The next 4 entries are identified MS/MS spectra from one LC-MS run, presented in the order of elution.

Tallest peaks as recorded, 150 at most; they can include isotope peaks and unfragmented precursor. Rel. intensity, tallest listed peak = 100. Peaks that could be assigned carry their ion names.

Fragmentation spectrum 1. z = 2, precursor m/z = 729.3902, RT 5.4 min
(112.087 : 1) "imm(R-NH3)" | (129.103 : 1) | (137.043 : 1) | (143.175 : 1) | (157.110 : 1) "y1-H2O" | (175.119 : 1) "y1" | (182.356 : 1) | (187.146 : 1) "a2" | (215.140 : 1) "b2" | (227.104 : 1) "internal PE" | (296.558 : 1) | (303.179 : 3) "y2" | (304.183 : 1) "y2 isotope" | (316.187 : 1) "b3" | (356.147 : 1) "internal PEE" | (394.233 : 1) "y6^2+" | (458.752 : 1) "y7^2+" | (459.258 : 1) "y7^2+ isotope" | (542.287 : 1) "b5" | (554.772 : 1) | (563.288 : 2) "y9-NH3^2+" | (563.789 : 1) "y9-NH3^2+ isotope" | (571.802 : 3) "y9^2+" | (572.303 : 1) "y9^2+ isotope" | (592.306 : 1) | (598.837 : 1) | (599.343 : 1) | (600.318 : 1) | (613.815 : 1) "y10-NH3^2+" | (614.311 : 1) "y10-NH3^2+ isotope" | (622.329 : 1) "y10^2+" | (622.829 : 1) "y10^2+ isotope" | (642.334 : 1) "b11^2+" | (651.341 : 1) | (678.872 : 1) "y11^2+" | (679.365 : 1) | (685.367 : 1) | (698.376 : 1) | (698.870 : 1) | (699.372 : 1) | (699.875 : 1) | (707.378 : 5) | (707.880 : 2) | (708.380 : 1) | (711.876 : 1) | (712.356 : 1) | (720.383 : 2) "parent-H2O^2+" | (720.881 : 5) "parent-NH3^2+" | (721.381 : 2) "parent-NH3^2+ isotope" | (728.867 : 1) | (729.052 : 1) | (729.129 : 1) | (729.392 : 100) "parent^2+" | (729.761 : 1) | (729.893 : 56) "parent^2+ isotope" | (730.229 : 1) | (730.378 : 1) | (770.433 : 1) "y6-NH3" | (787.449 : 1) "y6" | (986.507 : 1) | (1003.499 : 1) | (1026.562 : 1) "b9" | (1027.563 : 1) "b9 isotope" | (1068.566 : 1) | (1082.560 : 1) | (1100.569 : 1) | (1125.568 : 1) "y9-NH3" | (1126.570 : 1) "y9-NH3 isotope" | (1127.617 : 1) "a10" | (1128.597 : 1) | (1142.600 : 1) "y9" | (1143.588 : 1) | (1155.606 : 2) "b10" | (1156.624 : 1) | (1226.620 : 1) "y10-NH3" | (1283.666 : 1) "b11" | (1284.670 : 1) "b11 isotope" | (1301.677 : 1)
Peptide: TLTPEEKAREQR [0.99]

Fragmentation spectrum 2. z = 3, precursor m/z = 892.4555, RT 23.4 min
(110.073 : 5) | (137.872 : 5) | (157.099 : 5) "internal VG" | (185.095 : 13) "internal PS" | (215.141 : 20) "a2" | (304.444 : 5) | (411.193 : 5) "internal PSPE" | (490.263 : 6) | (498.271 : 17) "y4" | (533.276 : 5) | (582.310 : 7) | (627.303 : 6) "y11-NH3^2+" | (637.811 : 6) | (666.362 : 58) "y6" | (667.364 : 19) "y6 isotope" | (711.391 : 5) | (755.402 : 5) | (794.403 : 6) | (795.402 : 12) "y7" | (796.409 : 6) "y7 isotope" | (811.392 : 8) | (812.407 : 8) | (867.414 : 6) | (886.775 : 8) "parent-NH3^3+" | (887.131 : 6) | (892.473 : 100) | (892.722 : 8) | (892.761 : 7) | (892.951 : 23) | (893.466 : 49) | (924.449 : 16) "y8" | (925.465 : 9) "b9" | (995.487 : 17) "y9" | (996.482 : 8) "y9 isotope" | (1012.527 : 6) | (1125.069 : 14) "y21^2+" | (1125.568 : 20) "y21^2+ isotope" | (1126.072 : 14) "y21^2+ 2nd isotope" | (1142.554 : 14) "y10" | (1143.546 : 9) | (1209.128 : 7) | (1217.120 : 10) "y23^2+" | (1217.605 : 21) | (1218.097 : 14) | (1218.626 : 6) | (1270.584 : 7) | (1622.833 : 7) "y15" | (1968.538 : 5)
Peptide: EIPSPEGSKQPVGVQFAEEPAPPER [0.90]

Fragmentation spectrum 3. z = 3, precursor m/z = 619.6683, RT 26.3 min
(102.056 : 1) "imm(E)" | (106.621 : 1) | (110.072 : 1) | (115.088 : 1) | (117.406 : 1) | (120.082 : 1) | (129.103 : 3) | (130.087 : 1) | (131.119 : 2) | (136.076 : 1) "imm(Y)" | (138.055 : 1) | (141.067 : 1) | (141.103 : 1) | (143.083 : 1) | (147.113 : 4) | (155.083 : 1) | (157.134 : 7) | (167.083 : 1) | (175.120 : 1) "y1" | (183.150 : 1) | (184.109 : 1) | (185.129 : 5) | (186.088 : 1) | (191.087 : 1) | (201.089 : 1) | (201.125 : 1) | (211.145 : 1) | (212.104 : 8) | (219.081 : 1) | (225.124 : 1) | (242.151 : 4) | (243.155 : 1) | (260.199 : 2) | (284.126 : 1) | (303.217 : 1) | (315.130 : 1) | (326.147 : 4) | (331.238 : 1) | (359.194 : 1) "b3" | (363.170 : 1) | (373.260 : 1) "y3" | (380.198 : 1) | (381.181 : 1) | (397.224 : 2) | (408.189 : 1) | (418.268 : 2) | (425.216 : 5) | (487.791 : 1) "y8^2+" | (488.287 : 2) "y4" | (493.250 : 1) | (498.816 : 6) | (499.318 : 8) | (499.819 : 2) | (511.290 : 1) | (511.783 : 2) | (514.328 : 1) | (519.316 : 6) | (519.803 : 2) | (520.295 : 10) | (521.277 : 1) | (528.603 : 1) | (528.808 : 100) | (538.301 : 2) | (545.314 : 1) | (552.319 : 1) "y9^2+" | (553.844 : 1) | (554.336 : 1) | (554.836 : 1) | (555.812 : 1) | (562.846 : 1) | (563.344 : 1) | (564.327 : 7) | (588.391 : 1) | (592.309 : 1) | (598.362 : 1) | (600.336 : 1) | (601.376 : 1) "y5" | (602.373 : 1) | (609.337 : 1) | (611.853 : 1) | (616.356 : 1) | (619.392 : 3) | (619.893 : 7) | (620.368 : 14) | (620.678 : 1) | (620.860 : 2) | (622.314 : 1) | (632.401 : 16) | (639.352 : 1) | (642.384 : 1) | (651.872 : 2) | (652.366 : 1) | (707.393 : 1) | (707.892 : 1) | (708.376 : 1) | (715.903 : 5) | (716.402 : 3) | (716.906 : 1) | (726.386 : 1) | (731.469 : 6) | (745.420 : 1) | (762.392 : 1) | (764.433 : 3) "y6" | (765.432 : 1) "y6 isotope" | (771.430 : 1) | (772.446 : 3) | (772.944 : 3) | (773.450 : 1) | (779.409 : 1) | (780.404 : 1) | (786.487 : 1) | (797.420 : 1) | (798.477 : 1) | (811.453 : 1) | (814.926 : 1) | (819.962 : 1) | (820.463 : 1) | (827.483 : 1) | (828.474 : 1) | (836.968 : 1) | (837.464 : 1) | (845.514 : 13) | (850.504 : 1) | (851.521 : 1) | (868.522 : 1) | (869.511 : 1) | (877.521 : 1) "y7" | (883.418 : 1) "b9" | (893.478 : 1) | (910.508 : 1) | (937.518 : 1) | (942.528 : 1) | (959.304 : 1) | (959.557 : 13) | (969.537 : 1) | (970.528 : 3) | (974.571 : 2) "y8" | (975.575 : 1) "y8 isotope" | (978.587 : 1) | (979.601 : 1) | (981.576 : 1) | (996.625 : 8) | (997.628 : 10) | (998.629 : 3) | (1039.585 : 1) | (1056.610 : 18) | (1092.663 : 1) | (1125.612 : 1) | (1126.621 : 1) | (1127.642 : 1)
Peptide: TKEPGSPGEPLYLDVVR [0.90]

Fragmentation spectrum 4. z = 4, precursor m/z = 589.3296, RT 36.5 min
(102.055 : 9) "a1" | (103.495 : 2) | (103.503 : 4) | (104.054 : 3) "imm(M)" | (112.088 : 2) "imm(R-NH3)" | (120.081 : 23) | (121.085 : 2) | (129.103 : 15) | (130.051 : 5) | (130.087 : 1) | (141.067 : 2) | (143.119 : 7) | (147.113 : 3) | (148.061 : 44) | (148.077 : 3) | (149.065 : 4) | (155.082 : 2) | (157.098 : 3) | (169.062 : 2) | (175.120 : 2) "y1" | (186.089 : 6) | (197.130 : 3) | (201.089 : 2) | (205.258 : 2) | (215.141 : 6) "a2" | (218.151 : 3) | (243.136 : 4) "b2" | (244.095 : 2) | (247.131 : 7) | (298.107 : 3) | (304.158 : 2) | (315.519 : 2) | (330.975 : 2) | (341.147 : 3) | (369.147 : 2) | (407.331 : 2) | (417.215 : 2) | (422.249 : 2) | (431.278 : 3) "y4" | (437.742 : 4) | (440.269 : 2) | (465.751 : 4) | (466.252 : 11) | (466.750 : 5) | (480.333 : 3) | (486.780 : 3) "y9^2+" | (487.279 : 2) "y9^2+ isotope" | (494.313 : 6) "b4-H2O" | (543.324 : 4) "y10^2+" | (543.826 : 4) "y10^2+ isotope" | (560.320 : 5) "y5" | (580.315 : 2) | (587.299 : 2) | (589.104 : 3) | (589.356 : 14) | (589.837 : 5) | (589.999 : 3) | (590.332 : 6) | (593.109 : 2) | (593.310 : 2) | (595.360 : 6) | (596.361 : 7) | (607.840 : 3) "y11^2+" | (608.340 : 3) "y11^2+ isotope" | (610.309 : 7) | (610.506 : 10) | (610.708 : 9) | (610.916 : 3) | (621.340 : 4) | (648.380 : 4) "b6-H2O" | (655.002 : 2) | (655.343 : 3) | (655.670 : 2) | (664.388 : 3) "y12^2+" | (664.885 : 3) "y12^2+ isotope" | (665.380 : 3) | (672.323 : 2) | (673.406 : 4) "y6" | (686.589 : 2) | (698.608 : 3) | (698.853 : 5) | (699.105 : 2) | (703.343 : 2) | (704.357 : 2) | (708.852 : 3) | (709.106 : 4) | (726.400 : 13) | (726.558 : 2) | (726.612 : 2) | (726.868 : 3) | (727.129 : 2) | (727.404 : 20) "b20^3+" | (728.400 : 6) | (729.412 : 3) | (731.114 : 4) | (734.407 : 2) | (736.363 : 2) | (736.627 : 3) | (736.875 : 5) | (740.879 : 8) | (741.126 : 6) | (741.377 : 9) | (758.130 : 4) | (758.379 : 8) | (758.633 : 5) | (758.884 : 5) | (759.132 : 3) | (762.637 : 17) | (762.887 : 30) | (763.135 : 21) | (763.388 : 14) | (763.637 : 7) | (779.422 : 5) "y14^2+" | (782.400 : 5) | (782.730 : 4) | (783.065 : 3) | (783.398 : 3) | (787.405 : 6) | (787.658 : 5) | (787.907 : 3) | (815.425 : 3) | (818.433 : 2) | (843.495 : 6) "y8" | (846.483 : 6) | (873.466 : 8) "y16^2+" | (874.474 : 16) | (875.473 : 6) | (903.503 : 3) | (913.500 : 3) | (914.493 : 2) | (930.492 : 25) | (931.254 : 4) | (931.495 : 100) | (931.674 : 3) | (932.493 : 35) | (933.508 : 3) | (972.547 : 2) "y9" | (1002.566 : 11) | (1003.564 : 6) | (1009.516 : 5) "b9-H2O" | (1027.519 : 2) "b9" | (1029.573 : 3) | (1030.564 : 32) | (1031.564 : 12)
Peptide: EILRPGMTELELEGLLEGKAR [0.90]
Further peaks fit a co-eluting peptide: RPIIDMFGVE [z=2] - 148.061 is y1, 247.131 is y2, 480.333 is b4, 595.360 is b5, 726.400 is b6, 930.492 is b8

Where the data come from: Species sampled: Acididesulfobacillus acetoxydans. Acididesulfobacillus acetoxydans, an acidophilic sulfate reducer, was grown with nitrate or sulfate as electron acceptor to find enzymes of dissimilatory nitrate reduction to ammonium. Comparative proteomics of four biological replicates per condition was performed. Sample conditions: strain: DSM 29876; material: cells; medium: anoxic basal medium with glycerol and yeast extract; time: mid-exponential phase; treatment: sulfate as electron acceptor (20 mM sulfate). The proteins were cleaved with trypsin. Tandem mass spectra were obtained on Orbitrap Exploris 480 by means of HCD fragmentation.